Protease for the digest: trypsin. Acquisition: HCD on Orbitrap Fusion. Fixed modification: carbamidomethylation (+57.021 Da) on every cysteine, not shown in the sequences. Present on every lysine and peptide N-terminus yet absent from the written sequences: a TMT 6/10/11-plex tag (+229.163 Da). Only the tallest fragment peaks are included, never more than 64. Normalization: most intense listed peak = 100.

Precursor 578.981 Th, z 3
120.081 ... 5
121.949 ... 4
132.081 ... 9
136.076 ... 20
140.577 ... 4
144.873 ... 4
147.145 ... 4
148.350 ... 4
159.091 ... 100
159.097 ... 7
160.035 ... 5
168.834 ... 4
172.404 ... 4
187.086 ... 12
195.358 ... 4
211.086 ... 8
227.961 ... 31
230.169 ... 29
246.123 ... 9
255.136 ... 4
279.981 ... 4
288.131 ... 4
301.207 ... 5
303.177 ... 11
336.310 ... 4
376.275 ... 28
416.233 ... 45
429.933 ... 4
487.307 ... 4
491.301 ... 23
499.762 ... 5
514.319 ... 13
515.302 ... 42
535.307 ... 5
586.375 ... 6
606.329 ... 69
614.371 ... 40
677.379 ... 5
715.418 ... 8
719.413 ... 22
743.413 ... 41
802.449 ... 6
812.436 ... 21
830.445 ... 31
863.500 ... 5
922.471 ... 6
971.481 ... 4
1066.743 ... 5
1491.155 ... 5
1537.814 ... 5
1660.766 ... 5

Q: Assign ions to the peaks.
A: 376.28: y1+; 491.30: y2+; 606.33: y3+; 719.41: y4+; 301.21: b1+; 416.23: b2+; 515.30: b3+; 614.37: b4+; 743.41: b5+; 830.45: b6+; 812.44: b6-H2O+; 487.31: a3+; 586.38: a4+; 715.42: a5+; 802.45: a6+; 159.09: imm W; 230.17: tag ion

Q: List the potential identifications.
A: {"ADVVESWIDDK": "99%"}

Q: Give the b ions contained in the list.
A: b1, b2, b3, b4, b5 and b6.

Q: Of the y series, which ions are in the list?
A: y1, y2, y3 and y4.

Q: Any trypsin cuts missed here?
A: Missed sites: 0.

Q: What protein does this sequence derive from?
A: Spectrin alpha chain (alpha-Spec, P13395), residues 1933 to 1943.